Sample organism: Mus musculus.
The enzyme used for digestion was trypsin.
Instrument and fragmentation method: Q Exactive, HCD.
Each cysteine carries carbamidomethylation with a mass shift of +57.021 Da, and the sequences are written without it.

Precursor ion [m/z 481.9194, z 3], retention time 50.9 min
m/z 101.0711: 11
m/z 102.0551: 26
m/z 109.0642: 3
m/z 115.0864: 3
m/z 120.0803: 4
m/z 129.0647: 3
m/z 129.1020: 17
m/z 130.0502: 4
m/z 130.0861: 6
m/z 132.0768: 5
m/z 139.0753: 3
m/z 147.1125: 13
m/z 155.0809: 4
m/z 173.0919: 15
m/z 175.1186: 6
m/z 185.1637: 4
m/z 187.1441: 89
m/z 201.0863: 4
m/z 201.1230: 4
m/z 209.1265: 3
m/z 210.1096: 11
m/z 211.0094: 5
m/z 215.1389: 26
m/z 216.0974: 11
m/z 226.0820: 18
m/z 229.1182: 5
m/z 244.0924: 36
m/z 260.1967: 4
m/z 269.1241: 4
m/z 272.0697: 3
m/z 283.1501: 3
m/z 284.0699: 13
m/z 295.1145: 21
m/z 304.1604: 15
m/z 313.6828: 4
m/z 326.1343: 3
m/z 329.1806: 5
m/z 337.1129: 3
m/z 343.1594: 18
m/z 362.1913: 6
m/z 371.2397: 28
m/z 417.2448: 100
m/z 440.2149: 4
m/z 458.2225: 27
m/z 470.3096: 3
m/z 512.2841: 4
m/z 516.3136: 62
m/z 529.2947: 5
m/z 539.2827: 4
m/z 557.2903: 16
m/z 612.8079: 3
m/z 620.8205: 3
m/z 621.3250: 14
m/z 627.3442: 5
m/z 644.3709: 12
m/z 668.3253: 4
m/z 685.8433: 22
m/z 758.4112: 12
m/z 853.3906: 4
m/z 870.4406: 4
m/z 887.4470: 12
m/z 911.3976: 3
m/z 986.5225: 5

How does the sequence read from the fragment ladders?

Converting the precursor at m/z 481.9194 (3+) to neutral mass gives 1442.736 Da.

y series, C-terminal residue first, counted from water plus a proton (19.018):
y1 175.1186: +156.1008 = R
y2 304.1604: +129.0418 = tentatively E
y3 417.2448: +113.0844 = L/I
y4 516.3136: +99.0688 = V
y5 644.3709: +128.0573 = Q
y6 758.4112: +114.0403 = N
y7 887.4470: +129.0358 = E
y8 986.5225: +99.0755 = V
End of the y ladder to MH+: 457.22 = an unread stretch

Here is the b series, read from the N-terminus and starting from a proton (1.007):
b2 215.1389: +214.1316 = perhaps L/I + T (order unknown)
b3 329.1806: +114.0417 = N
b4 458.2225: +129.0419 = E
b5 557.2903: +99.0678 = V

From these steps alone: <gap 214.1316>NEVENQVL<gap 129.0418>R. Each L may be isoleucine.

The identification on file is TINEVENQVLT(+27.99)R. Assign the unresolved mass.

TI weighs 214.132, for the gap of 214.1316.
T(+27.99) weighs 129.043, for the gap of 129.0418.
Calculated mass 1442.737 Da; observed 1442.736 Da.

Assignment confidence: 90%
Explained peaks: 417.2448 = y3+; 187.1441 = a2+; 516.3136 = y4+; 244.0924 = internal-NE; 458.2225 = b4+; 215.1389 = b2+; 102.0551 = immonium E; 226.0820 = internal-NE-H2O; 343.1594 = internal-NEV; 557.2903 = b5+; 304.1604 = y2+; 887.4470 = y7+; 758.4112 = y6+; 644.3709 = y5+; 101.0711 = immonium Q; 216.0974 = internal-NE-CO; 175.1186 = y1+; 229.1182 = internal-EV; 627.3442 = y5-NH3+; 329.1806 = b3+; 986.5225 = y8+; 529.2947 = a5+; 668.3253 = b6-H2O+; 313.6828 = y5-H2O++; 201.1230 = internal-EV-CO; 440.2149 = b4-H2O+; 539.2827 = b5-H2O+; 911.3976 = b8-NH3+; 209.1265 = y3++